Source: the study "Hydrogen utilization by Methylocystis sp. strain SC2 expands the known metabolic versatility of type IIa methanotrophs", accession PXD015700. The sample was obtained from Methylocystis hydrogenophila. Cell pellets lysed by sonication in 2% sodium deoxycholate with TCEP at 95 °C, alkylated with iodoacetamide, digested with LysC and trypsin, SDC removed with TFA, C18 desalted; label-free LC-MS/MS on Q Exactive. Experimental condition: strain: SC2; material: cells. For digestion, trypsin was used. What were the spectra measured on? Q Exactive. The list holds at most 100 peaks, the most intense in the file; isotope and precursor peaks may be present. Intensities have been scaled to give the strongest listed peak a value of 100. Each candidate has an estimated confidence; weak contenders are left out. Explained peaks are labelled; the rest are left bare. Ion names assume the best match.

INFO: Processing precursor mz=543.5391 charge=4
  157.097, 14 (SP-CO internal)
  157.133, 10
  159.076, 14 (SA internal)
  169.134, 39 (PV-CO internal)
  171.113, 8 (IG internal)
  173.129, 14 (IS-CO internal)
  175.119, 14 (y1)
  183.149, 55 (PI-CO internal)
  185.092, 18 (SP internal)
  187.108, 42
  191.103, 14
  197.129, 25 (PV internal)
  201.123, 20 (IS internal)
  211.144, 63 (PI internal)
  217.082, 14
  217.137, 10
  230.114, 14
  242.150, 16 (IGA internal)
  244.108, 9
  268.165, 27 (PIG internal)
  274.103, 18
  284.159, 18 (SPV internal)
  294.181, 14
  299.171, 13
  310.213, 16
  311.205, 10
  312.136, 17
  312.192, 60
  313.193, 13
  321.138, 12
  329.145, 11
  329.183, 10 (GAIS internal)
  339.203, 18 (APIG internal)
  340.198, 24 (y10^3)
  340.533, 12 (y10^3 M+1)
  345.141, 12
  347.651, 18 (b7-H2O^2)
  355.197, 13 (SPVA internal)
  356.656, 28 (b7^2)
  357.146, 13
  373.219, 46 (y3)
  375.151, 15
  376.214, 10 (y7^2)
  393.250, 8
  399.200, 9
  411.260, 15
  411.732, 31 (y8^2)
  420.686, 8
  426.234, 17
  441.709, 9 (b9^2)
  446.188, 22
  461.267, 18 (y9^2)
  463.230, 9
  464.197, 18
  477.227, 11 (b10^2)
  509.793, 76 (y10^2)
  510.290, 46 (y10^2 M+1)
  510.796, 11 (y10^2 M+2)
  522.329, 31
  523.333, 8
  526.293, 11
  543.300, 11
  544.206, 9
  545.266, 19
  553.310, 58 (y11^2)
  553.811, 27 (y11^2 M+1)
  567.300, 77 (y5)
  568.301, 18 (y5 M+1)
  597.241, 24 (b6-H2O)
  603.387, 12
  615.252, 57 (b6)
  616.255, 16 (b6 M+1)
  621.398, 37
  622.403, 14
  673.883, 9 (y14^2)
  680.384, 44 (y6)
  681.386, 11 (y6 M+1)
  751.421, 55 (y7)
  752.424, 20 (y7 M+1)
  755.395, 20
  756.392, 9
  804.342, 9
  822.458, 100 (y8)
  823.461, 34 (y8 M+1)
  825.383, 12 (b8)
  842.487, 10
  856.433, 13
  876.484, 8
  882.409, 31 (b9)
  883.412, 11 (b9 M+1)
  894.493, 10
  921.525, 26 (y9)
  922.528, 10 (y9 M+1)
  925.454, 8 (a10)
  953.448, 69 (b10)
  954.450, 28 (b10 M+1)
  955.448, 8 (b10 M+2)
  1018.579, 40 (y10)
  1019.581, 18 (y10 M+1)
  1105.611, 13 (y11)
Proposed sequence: GFDHSAPIGAISPVAAIGHPTR
Estimated confidence: 99%
Modifications: none; Elemental formula: C97H151N29O28; Monoisotopic mass: 2170.1283 Da; Precursor mass error: -0.5 ppm; Matched intensity: 70%; Protein: Fumarylacetoacetate hydrolase family protein (F7D13_10195, A0ABX6EII2); Residues: 138-159; Observed mass: 2170.127 Da; Residues whose order the peaks leave open: G1-A6, G18-H19, P20-T21